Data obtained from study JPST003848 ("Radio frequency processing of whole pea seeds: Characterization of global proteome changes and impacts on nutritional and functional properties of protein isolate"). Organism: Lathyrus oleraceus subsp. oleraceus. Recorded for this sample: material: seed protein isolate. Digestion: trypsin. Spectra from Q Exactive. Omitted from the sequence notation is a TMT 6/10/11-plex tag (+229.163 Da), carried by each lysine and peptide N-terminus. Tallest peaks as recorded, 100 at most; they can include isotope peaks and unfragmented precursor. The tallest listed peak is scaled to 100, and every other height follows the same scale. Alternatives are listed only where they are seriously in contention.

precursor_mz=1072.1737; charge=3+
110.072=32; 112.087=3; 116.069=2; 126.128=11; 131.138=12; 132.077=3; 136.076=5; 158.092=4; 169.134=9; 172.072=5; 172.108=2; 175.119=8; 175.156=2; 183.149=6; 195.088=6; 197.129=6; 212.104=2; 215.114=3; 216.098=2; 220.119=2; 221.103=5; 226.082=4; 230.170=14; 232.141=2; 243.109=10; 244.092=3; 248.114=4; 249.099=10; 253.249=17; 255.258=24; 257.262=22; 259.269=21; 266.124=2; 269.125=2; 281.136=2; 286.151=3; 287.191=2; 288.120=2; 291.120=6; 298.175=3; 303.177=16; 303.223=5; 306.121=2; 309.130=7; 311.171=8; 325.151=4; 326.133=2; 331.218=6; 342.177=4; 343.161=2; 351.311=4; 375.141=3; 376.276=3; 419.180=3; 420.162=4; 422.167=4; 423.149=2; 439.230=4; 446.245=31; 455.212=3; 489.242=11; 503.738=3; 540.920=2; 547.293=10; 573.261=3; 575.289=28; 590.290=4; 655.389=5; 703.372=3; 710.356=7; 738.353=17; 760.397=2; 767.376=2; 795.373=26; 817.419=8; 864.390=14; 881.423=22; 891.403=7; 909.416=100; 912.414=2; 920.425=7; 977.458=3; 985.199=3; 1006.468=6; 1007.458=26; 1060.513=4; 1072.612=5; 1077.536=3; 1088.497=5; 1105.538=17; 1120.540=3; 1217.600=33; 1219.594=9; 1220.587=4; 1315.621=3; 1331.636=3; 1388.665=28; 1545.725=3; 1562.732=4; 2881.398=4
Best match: unidentified
Measured neutral mass: 3213.499 Da